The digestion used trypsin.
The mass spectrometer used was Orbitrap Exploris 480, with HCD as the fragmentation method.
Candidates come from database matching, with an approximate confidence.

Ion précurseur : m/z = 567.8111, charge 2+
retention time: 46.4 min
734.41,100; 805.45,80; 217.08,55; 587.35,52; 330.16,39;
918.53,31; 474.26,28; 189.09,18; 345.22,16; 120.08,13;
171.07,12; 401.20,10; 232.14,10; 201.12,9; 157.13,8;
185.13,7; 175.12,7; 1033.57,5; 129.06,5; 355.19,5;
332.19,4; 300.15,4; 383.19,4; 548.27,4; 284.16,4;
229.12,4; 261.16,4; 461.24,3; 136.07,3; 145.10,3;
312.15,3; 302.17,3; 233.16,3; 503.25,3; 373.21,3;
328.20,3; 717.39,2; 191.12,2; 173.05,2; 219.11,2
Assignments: 734.41 (y6), 805.45 (y7), 217.08 (b2), 587.35 (y5), 330.16 (b3), 918.53 (y8), 474.26 (y4), 189.09 (a2), 345.22 (y3), 120.08 (imm. F), 401.20 (b4), 232.14 (y2), 201.12 (internal DL-CO), 157.13 (internal LA-CO), 185.13 (internal LA), 175.12 (y1), 1033.57 (y9), 332.19 (internal LAF), 300.15 (internal DLA), 383.19 (b4-H2O), 548.27 (b5), 229.12 (internal DL), 261.16 (internal FL), 461.24 (internal AFLE), 312.15 (b3-H2O), 302.17 (a3), 233.16 (internal FL-CO), 373.21 (a4), 328.20 (y3-NH3), 717.39 (y6-NH3), 191.12 (internal AF-CO), 219.11 (internal AF)
Candidates:
1) TDLAFLEIGR | 0.99
Mods: none
Monoisotopic mass: 1133.6081 Da
Precursor mass error: -0.4 ppm
Matched intensity: 94%
Bond coverage: 9 of 9
Neutral mass: 1133.608 Da